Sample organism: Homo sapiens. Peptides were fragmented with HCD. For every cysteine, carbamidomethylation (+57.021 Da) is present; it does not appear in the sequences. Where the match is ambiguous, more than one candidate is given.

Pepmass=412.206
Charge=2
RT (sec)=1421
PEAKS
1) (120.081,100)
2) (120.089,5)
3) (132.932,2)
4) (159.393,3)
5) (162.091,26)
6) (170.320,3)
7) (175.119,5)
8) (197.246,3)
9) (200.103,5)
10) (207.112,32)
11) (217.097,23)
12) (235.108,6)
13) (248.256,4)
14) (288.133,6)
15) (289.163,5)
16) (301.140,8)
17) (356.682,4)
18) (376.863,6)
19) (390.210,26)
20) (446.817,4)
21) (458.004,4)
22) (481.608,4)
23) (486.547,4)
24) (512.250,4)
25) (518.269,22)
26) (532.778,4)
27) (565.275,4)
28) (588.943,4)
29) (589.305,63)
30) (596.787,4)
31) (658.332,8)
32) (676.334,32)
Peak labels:
- 120.08: imm F
- 589.31: y5
- 207.11: a2
- 676.33: y6
- 390.21: y3
- 217.10: b2-H2O
- 518.27: y4
- 658.33: y6-H2O
- 235.11: b2
- 288.13: b3-H2O
- 289.16: y2
- 175.12: y1
- 200.10: internal AQ
Top candidate: FSAQTNR 99%
Modified residues: none; Theoretical neutral mass: 822.3984 Da; Explained intensity: 77%; Bond coverage: 6 of 6; Source protein: Kallistatin (SERPINA4, P29622)